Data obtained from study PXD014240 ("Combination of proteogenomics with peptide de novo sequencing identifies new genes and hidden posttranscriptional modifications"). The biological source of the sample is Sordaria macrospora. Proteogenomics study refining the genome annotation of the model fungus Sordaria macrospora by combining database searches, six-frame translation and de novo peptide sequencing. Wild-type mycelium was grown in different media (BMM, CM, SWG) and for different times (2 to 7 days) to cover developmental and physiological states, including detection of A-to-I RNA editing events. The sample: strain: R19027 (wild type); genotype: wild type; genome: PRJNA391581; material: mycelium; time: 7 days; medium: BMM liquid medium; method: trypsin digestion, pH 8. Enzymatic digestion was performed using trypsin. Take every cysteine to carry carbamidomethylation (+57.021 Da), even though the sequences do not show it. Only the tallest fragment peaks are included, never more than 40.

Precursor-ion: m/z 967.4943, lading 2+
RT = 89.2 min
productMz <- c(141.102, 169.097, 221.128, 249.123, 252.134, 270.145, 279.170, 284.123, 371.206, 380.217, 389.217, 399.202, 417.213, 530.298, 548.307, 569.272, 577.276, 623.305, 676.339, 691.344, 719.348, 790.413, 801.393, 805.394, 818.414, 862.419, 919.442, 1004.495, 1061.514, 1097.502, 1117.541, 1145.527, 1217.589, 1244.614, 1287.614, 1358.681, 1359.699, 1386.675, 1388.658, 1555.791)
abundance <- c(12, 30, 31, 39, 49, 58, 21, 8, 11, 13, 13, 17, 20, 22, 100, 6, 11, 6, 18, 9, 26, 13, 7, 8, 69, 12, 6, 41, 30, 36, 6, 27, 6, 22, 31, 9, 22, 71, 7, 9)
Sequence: AAPDNLHVWGPEVPATFL, confident
Modified residues: none | Chemical formula: C91H132N22O25 | Calculated mass: 1932.9734 Da | Error: +0.3 ppm | Share of listed intensity explained: 77% | Backbone bonds with an ion: 9 of 17 | Precursor neutral mass: 1932.974 Da
Ion assignments:
| m/z | ion |
|---|---|
| 279.170 | y2 |
| 380.217 | y3 |
| 548.307 | y5 |
| 790.413 | y14²⁺ |
| 719.348 | b7 |
| 818.414 | b8 |
| 1004.495 | b9 |
| 1061.514 | b10 |
| 1287.614 | b12 |
| 1386.675 | b13 |
| 530.298 | y5-H2O |
| 801.393 | b8-NH3 |
| 1358.681 | a13 |
| 141.102 | internal-AP-CO |
| 169.097 | internal-AP |
| 221.128 | internal-TF-CO |
| 249.123 | internal-TF |
| 252.134 | internal-PAT-H2O |
| 270.145 | internal-PAT |
| 284.123 | internal-APD |
| 417.213 | internal-PATF |
| 577.276 | internal-PDNLH |
| 676.339 | internal-PDNLHV |